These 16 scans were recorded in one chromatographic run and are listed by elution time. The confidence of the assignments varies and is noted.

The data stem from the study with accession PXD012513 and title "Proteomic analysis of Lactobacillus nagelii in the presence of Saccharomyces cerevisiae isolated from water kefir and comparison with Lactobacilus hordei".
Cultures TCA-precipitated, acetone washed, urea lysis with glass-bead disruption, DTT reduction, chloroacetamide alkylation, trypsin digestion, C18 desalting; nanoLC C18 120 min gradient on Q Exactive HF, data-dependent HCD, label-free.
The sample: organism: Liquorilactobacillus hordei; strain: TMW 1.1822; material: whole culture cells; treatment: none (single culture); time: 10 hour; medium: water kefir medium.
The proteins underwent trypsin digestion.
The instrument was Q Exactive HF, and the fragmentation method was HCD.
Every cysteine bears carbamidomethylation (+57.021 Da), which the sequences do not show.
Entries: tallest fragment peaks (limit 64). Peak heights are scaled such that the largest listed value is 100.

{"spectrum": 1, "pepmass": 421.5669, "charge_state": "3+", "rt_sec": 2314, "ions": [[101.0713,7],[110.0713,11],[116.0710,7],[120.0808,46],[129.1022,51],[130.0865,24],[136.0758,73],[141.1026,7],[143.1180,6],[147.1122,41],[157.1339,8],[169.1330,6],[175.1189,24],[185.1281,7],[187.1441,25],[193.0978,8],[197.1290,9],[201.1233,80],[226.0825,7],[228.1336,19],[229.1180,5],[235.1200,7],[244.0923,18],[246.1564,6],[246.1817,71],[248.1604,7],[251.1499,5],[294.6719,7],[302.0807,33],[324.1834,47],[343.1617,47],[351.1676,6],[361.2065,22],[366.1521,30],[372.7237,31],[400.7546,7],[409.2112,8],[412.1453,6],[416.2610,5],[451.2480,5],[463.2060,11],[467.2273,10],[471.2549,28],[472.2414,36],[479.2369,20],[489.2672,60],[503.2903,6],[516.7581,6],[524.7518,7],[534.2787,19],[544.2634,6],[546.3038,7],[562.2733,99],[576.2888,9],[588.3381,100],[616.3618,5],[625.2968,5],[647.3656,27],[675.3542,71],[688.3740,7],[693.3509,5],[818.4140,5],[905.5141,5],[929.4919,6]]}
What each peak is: {"y1 +K": 147.11, "y2 +V": 246.18, "y3 +D": 361.21, "y4 +Q": 489.27, "y5 +V": 588.34, "y5 2+": 294.67, "y10": 929.49, "b2 +VP": 197.13, "b7": 562.27, "b8 +I": 675.35, "y1-H2O": 129.10, "y1-NH3": 130.09, "y4-H2O": 471.25, "y4-NH3": 472.24, "b7-H2O": 544.26, "a2": 169.13, "a7": 534.28, "a8": 647.37, "internal-VQ": 228.13, "internal-PH": 235.12, "internal-QD": 244.09, "internal-VQD": 343.16, "internal-PHGGGG": 463.21, "imm. Q": 101.07, "imm. H": 110.07}
Candidate: VPHGGGGIVQDVK - firm, 99%
Bonds covered: 8 of 12
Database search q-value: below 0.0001
Order taken from the database: V1-P2

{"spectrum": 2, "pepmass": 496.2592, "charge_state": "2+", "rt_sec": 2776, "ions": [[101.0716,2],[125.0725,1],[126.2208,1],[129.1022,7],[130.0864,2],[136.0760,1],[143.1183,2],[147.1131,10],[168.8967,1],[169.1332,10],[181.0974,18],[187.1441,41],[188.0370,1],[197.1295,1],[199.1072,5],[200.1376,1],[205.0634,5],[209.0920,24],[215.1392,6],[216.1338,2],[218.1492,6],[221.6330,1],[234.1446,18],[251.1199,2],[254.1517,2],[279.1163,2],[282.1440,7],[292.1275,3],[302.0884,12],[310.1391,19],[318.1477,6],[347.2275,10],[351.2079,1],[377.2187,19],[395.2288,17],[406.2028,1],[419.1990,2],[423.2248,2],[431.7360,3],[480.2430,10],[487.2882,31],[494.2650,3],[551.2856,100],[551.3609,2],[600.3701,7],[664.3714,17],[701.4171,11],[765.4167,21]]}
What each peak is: {"y1 +K": 147.11, "y2 +S": 234.14, "y3 +I": 347.23, "y4 +M[+15.9949]": 494.27, "y5 +G": 551.29, "y6 +I": 664.37, "y7 +T": 765.42, "y8 2+ +P": 431.74, "y1-H2O": 129.10, "y1-NH3": 130.09, "y2-H2O": 216.13, "y5-CH4SO": 487.29, "y6-CH4SO": 600.37, "y7-CH4SO": 701.42, "b2-H2O": 209.09, "b3-H2O": 310.14, "b4-H2O": 423.22, "b5-H2O": 480.24, "a2": 199.11, "internal-TI-CO": 187.14, "internal-TI-H2O": 197.13, "internal-GM[+15.9949]": 205.06, "internal-TI": 215.14, "internal-IGM[+15.9949]": 318.15, "internal-TIGM[+15.9949]": 419.20}
Candidate: EPTIGM[+15.9949]ISK - firm, 99%
Bonds covered: 8 of 8
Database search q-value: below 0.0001
Order taken from the database: none

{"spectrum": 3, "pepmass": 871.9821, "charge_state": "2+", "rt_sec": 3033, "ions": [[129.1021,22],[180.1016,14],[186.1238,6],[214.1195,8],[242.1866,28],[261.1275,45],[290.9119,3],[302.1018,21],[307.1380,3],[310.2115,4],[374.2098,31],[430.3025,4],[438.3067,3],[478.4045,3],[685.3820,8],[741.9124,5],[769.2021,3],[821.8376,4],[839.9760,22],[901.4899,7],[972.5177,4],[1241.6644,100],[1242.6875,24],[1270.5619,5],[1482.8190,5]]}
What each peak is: {"y11": 901.49, "y12 +A": 972.52, "y15 +PAT": 1241.66, "y16 2+ +K": 685.38, "y17 +L": 1482.82, "y17 2+": 741.91, "b2 +IM[+15.9949]": 261.13, "b3 +L": 374.21, "b3-CH4SO": 310.21, "b4-CH4SO": 438.31, "internal-LK": 242.19}
Candidate: IM[+15.9949]LKPATAGSGVAAGGAVR - good, 90%
Bonds covered: 5 of 18
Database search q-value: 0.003
Order taken from the database: I1-M2, P5-T7, G9-R19

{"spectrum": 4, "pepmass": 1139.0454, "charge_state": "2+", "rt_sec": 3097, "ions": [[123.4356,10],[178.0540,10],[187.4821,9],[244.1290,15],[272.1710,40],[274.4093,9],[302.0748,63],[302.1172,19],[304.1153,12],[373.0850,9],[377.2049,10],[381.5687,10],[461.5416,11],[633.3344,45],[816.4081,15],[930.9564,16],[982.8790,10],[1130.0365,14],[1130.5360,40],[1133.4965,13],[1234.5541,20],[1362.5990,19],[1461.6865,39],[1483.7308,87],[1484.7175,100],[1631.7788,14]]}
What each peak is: {"y3 +TEK": 377.20, "y10": 1133.50, "y11 +T": 1234.55, "y12 +Q": 1362.60, "y13 +V": 1461.69, "y15 +GL": 1631.78, "y17 2+ +TQ": 930.96, "b3 +SES": 304.12, "b8": 816.41, "precursor-H2O 2+": 1130.04, "precursor-NH3 2+": 1130.54}
Candidate: SESITQGLVQTHESSTNTTEK - good, 90%
Bonds covered: 8 of 20
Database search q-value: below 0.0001
Order taken from the database: S1-S3, T5-Q6, G7-L8, H12-T18, T19-K21

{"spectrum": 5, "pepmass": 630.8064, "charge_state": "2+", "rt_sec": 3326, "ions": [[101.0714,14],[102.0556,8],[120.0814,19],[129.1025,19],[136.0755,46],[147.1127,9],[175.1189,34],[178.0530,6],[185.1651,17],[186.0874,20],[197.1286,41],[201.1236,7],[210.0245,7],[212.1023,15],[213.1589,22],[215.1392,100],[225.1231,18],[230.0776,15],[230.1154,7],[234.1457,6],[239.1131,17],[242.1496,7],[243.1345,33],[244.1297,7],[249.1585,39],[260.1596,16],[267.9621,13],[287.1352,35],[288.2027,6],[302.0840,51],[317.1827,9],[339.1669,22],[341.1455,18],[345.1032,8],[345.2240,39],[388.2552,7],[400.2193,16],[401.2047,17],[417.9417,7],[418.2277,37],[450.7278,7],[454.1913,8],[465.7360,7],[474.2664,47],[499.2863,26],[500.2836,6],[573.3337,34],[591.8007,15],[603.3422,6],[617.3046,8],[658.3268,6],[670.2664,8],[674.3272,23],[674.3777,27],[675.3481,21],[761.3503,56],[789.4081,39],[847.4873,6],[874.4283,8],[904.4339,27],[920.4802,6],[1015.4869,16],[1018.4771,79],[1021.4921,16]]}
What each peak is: {"y1 +R": 175.12, "y2 +L": 288.20, "y3 +G": 345.22, "y4 +E": 474.27, "y5 +V": 573.33, "y6 +T": 674.38, "y7 +D": 789.41, "y8 +D": 904.43, "y9 +N": 1018.48, "b2 +EI": 243.13, "b2-H2O": 225.12, "b3-H2O": 339.17, "b4-H2O": 454.19, "b6-H2O": 670.27, "a1": 102.06, "a2": 215.14, "internal-NDD": 345.10}
Candidate: EINDDTVEGLR - firm, 99%
Bonds covered: 9 of 10
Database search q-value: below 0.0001
Order taken from the database: E1-I2

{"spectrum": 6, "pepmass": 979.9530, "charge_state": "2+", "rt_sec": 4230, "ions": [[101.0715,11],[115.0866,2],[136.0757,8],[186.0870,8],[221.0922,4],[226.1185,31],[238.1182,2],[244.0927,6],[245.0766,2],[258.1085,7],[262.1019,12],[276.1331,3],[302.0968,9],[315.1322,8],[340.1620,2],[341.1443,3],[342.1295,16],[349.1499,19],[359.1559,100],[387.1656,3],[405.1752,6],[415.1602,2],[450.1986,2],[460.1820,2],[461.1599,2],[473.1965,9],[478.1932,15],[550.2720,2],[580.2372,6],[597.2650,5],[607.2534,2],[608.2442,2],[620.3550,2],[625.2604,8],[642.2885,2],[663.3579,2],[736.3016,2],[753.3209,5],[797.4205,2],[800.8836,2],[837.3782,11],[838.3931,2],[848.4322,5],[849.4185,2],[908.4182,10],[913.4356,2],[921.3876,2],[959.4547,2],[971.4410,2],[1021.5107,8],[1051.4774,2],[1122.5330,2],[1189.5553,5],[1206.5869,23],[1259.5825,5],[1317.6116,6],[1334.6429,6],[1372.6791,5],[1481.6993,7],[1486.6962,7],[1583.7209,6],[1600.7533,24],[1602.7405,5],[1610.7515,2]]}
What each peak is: {"y2 +QD": 262.10, "y3 +P": 359.16, "y4 +N": 473.20, "y7 +HLN": 837.38, "y8 +A": 908.42, "y9 +L": 1021.51, "y11 +GQ": 1206.59, "y12 +Q": 1334.64, "y13 +F": 1481.70, "y14 +E": 1610.75, "b2 +YG": 221.09, "b3 +Q": 349.15, "b4 +E": 478.19, "b5 +F": 625.26, "b6 +Q": 753.32, "b9 +GQL": 1051.48, "b10 +A": 1122.53, "b11 +H": 1259.58, "b12 +L": 1372.68, "b13 +N": 1486.70, "b14 +N": 1600.75, "b14 2+": 800.88, "b15 2+ +P": 849.42, "b16 2+ +Q": 913.44, "y2-H2O": 244.09, "y2-NH3": 245.08, "y3-H2O": 341.14, "y3-NH3": 342.13, "y11-NH3": 1189.56, "y12-NH3": 1317.61, "b4-H2O": 460.18, "b4-NH3": 461.16, "b5-H2O": 607.25, "b5-NH3": 608.24, "b6-NH3": 736.30, "b8-NH3": 921.39, "b14-NH3": 1583.72, "a4": 450.20, "a5": 597.27, "precursor-NH3 2+": 971.44, "internal-GQ": 186.09, "internal-PQ": 226.12, "internal-QE": 258.11, "internal-FQ": 276.13, "internal-GQE": 315.13, "internal-NPQ": 340.16, "internal-QEF-H2O": 387.17, "internal-QEF": 405.18, "imm. Q": 101.07, "imm. Y": 136.08}
Candidate: YGQEFQGQLAHLNNPQD - firm, 99%
Bonds covered: 14 of 16
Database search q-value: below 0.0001
Order taken from the database: Y1-G2, G7-Q8

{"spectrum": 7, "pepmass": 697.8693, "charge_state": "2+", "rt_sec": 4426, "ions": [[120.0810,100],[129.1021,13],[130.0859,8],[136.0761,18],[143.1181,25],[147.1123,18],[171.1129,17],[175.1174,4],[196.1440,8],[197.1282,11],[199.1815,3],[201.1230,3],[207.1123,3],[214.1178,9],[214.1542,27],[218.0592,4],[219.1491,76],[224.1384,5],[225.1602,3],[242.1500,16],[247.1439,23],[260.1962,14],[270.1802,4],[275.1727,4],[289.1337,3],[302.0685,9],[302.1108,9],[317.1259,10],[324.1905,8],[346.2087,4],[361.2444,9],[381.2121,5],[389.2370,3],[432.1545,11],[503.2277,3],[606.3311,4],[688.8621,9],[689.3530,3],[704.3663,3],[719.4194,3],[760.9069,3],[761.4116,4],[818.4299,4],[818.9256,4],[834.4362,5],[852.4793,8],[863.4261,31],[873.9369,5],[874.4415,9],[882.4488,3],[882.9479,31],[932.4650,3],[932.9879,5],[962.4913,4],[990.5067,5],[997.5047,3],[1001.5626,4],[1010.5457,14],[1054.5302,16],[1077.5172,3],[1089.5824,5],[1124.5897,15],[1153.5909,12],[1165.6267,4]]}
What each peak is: {"y1 +K": 147.11, "y2 +Q": 275.17, "y3 +A": 346.21, "y5 +M[+15.9949]L": 606.33, "y6 +I": 719.42, "y7 +D": 834.44, "y8 +Y": 997.50, "y9 +G": 1054.53, "y10 +V": 1153.59, "b2 +QI": 242.15, "y1-H2O": 129.10, "y1-NH3": 130.09, "b2-H2O": 224.14, "b3-NH3": 324.19, "b4-NH3": 381.21, "a2": 214.15, "precursor-H2O 2+": 688.86, "precursor-NH3 2+": 689.35, "internal-IVG": 270.18, "imm. Y": 136.08}
Candidate: QIVGYDIM[+15.9949]LAQK - firm, 99%
Bonds covered: 9 of 11
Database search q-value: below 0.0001
Order taken from the database: Q1-I2, M8-L9

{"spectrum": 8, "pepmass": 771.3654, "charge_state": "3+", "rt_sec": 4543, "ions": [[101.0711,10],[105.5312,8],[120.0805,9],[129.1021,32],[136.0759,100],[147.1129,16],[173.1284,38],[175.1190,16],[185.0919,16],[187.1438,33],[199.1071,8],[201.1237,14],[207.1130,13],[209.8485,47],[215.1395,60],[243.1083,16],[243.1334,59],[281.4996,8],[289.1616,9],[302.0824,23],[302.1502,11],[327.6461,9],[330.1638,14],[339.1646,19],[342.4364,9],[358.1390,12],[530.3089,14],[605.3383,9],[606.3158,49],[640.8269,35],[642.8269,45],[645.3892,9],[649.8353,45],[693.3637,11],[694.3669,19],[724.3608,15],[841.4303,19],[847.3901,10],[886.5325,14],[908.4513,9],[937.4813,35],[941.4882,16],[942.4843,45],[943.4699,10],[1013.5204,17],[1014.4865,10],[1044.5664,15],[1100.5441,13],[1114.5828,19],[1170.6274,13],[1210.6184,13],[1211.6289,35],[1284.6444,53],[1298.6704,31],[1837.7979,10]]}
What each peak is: {"y1 +K": 147.11, "y6": 645.39, "y8 +YE": 937.48, "y9 +Y": 1100.54, "y11 +PS": 1284.64, "y11 2+": 642.83, "y12 2+ +Y": 724.36, "b2 +LT": 215.14, "b3 +D": 330.16, "y1-H2O": 129.10, "a2": 187.14, "internal-MGI": 302.15, "imm. Y": 136.08}
Candidate: LTDSM[+15.9949]MGIYPSYYEVDGVKK - tentative, 45% or LTDSMM[+15.9949]GIYPSYYEVDGVKK - tentative, 45%

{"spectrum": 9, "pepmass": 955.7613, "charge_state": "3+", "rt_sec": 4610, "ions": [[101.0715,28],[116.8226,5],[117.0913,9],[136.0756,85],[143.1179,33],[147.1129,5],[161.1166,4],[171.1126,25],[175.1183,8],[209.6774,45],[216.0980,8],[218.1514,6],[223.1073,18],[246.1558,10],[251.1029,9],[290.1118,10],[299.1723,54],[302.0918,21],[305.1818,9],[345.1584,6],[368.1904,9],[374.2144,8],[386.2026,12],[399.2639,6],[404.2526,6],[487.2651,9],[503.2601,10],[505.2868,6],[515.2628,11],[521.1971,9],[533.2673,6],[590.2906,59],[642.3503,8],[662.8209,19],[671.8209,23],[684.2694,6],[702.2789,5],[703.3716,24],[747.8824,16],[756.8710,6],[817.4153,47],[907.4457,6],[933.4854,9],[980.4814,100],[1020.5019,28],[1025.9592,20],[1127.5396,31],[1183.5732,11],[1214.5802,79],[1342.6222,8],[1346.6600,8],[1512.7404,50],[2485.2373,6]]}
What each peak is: {"y1 +K": 147.11, "y2 +A": 218.15, "y3 +S": 305.18, "y4 +V": 404.25, "y6 +HT": 642.35, "y9 +GAY": 933.49, "y10 +S": 1020.50, "y11 +Y": 1183.57, "y12 +Y": 1346.66, "y18 2+": 1025.96, "b2 +YS": 251.10, "b7": 702.28, "y25-H2O 2+": 1342.62, "b3-H2O": 290.11, "b6-H2O": 521.20, "b7-H2O": 684.27, "a2": 223.11, "internal-SGA": 216.10, "imm. Q": 101.07, "imm. Y": 136.08}
Candidate: YSGSGSYITMNTQEYYSGAYHTVSAK - good, 90%
Bonds covered: 12 of 25
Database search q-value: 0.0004
Order taken from the database: Y1-S2, G3-Y7, T9-E14, G18-Y20, H21-T22

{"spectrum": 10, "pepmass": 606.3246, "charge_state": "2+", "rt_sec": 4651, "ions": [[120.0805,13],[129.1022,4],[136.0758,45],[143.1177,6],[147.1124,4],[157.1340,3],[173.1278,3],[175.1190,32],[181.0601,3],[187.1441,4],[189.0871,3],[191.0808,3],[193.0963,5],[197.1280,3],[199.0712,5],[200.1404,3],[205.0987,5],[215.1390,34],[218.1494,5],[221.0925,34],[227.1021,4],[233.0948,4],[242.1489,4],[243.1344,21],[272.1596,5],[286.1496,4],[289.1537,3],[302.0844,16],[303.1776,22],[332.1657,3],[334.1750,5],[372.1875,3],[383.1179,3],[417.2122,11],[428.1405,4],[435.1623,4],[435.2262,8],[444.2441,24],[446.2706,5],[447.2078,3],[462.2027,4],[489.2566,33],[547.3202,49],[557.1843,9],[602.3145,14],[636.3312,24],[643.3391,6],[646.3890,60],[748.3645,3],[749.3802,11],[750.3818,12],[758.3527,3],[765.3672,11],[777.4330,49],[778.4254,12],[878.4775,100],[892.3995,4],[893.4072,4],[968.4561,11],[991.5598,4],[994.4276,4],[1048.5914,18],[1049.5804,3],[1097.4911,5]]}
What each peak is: {"y1 +R": 175.12, "y4 +TGI": 446.27, "y5 +T": 547.32, "y6 +V": 646.39, "y7 +M": 777.43, "y8 +T": 878.48, "y9 +I": 991.56, "y10 +G": 1048.59, "b2 +YG": 221.09, "b3 +I": 334.18, "b4 +T": 435.23, "b4-H2O": 417.21, "b7-H2O": 748.36, "a2": 193.10, "internal-IT-CO": 187.14, "internal-IT-H2O": 197.13, "internal-TM-CO": 205.10, "internal-IT": 215.14, "internal-TM": 233.09, "internal-GIT": 272.16, "internal-TMV": 332.17, "imm. Y": 136.08}
Candidate: YGITMVTTGIR - firm, 99%
Bonds covered: 8 of 10
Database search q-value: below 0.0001
Order taken from the database: T8-I10

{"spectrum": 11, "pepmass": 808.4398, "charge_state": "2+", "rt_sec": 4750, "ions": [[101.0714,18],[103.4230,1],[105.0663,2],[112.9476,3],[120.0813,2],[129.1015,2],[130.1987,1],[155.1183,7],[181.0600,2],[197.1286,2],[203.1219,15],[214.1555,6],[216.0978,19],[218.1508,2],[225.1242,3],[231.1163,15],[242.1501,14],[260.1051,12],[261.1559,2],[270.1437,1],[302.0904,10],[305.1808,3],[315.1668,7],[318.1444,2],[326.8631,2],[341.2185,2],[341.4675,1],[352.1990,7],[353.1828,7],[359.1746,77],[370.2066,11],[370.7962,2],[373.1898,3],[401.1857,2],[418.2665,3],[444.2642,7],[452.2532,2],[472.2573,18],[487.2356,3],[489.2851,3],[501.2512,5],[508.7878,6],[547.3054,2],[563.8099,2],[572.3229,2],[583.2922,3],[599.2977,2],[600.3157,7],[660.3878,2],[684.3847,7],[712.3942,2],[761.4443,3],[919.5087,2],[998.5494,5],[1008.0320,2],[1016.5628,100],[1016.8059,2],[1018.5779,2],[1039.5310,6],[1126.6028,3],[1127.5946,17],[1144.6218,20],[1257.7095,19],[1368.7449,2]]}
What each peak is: {"y2 +AK": 218.15, "y3 +S": 305.18, "y4 +L": 418.27, "y5 +E": 547.31, "y6 +L": 660.39, "y7 +T": 761.44, "y9 +SA": 919.51, "y10 +P": 1016.56, "y10 2+": 508.79, "y11 +Q": 1144.62, "y12 +I": 1257.71, "b2 +VM": 231.12, "b3 +Q": 359.17, "b4 +I": 472.26, "b5 +Q": 600.32, "y1-H2O": 129.10, "y10-H2O": 998.55, "y11-H2O": 1126.60, "y11-NH3": 1127.59, "y11-H2O 2+": 563.81, "y13-NH3": 1368.74, "y13-H2O 2+": 684.38, "b5-NH3": 583.29, "a2": 203.12, "a4": 444.26, "a5": 572.32, "internal-QI-CO": 214.16, "internal-QI": 242.15, "internal-MQ": 260.11, "internal-QIQ": 370.21, "internal-MQI": 373.19, "internal-MQIQ": 501.25, "imm. Q": 101.07}
Candidate: VMQIQPSATLELSAK - firm, 99%
Bonds covered: 11 of 14
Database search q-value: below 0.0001
Order taken from the database: V1-M2, S7-A8, A14-K15

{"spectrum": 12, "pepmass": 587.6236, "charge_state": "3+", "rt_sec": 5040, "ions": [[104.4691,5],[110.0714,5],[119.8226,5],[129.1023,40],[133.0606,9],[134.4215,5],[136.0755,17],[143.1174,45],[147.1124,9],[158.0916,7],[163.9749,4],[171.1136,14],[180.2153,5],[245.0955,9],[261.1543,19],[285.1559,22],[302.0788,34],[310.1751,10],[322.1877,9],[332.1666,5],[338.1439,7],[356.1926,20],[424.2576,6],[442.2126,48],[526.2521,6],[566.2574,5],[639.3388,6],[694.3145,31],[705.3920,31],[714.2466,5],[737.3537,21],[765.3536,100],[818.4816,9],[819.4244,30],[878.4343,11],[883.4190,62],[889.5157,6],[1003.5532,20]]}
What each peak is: {"y1 +K": 147.11, "y2 +Y": 310.18, "y4 +SE": 526.25, "y5 +L": 639.34, "y7 +PM[+15.9949]": 883.42, "y7 2+": 442.21, "b3 +AHE": 338.14, "b5 +LD": 566.26, "b7 +AG": 694.31, "b8 +A": 765.35, "b9 +I": 878.43, "y1-H2O": 129.10, "y7-CH4SO": 819.42, "a8": 737.35, "internal-PM[+15.9949]": 245.10, "imm. H": 110.07, "imm. Y": 136.08}
Candidate: AHELDAGAIPM[+15.9949]LSEYK - firm, 99%
Bonds covered: 9 of 15
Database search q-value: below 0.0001
Order taken from the database: A1-E3, L4-D5, A6-G7, P10-M11, S13-E14

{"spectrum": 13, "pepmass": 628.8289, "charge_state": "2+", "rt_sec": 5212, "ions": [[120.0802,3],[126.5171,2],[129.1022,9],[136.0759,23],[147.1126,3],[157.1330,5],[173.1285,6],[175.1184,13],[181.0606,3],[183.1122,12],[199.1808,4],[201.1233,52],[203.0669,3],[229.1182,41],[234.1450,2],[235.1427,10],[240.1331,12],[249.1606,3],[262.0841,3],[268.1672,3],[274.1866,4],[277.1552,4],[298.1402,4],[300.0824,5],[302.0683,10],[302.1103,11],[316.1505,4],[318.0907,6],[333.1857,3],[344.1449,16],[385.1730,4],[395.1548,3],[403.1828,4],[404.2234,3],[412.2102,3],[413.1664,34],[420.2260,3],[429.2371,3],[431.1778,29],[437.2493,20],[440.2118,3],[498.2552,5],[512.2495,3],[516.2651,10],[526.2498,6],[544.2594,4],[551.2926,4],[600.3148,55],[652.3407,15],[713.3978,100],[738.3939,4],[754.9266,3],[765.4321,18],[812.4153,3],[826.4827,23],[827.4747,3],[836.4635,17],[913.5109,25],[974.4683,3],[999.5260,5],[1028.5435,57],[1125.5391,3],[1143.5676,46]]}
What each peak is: {"y1 +R": 175.12, "y2 +V": 274.19, "y3 +Y": 437.25, "y4 +Y": 600.31, "y5 +I": 713.40, "y6 +I": 826.48, "y7 +S": 913.51, "y8 +D": 1028.54, "y9 +D": 1143.57, "b2 +ID": 229.12, "b3 +D": 344.14, "b4 +S": 431.18, "b5 +I": 544.26, "y3-NH3": 420.23, "b4-H2O": 413.17, "b5-H2O": 526.25, "a2": 201.12, "a3": 316.15, "a4": 403.18, "a5": 516.27, "internal-DS": 203.07, "internal-IY-CO": 249.16, "internal-IY": 277.16, "internal-DDS-H2O": 300.08, "internal-DDS": 318.09, "internal-DSII": 429.24, "imm. Y": 136.08}
Candidate: IDDSIIYYVR - firm, 99%
Bonds covered: 9 of 9
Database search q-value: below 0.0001
Order taken from the database: none

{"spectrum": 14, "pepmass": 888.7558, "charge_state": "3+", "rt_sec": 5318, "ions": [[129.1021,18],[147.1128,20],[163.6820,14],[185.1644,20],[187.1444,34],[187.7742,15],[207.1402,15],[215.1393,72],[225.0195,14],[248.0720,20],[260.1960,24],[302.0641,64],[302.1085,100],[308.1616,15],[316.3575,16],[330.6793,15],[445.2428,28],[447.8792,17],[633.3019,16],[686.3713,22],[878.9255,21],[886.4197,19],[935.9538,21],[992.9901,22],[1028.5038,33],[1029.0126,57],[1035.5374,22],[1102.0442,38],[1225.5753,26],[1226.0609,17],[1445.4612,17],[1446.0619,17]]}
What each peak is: {"y1 +K": 147.11, "y2 +I": 260.20, "y3 2+ +L": 187.14, "y15 2+": 886.42, "y16 2+ +V": 935.95, "y17 2+ +N": 992.99, "y18 2+ +A": 1028.50, "y19 2+ +F": 1102.04, "y21 2+ +SC": 1225.58, "b2 +LT": 215.14, "y1-H2O": 129.10, "y18 2+ isotope": 1029.01}
Candidate: LTSCFANVDMTSQEYKDDVSLIK - good, 90%
Bonds covered: 9 of 22
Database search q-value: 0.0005
Order taken from the database: L1-T2, S3-C4, D9-S20

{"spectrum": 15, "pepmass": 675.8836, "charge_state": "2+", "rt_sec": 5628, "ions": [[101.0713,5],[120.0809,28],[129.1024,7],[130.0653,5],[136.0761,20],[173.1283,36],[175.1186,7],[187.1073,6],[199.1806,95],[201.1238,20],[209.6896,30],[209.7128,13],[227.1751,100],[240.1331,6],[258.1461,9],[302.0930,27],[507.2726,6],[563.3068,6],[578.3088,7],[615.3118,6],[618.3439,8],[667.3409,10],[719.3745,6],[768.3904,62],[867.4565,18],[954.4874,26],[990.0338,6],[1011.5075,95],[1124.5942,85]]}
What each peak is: {"y1 +R": 175.12, "y5": 667.34, "y6 +T": 768.39, "y7 +V": 867.46, "y8 +S": 954.49, "y9 +G": 1011.51, "y10 +L": 1124.59, "b2 +LL": 227.18, "a2": 199.18, "internal-VT-CO": 173.13, "internal-SV": 187.11, "internal-VT": 201.12, "internal-LGS-H2O": 240.13, "internal-LGS": 258.15, "imm. Y": 136.08}
Candidate: LLLGSVTEYVTR - fair, 80% or LLIGSVTEYVTR - speculative, 20%

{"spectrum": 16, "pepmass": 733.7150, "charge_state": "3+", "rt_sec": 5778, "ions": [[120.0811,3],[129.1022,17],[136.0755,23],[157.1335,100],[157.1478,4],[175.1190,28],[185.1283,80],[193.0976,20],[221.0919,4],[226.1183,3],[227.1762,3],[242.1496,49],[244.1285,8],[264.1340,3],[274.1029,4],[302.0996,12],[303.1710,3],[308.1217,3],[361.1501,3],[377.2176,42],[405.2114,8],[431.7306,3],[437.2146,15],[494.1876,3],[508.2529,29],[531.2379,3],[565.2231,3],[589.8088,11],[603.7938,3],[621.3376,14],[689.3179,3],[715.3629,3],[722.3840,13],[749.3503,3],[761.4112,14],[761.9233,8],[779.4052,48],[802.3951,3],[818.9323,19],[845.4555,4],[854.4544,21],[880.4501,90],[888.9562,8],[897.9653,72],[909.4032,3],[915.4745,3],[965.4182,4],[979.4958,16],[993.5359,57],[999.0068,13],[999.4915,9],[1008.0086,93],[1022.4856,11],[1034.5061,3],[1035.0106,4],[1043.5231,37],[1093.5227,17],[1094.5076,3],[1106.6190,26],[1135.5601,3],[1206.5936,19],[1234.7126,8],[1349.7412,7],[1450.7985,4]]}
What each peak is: {"y1 +R": 175.12, "y3 +FD": 437.21, "y4 +A": 508.25, "y5 +L": 621.34, "y6 +T": 722.38, "y7 +G": 779.41, "y8 +T": 880.45, "y9 +I": 993.54, "y10 +I": 1106.62, "y11 +K": 1234.71, "y12 +D": 1349.74, "y13 +T": 1450.80, "y14 2+ +A": 761.41, "y15 2+ +D": 818.93, "y16 2+ +A": 854.45, "y17 2+ +S": 897.97, "y18 2+ +Y": 979.50, "y19 2+ +G": 1008.01, "y20 2+ +A": 1043.52, "b2 +LA": 185.13, "b3 +G": 242.15, "b4 +Y": 405.21, "b8": 749.35, "b10 +TD": 965.42, "b11 +K": 1093.52, "b12 +I": 1206.59, "y8-H2O 2+": 431.73, "y17-H2O 2+": 888.96, "y19-H2O 2+": 999.01, "y19-NH3 2+": 999.49, "y20-NH3 2+": 1035.01, "a2": 157.13, "a4": 377.22, "internal-GY-CO": 193.10, "internal-GY": 221.09, "internal-II": 227.18, "internal-DK": 244.13, "internal-SAD": 274.10, "internal-GYS": 308.12, "imm. F": 120.08, "imm. Y": 136.08}
Candidate: LAGYSADATDKIITGTLAFDR - firm, 99%
Bonds covered: 19 of 20
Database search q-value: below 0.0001
Order taken from the database: F19-D20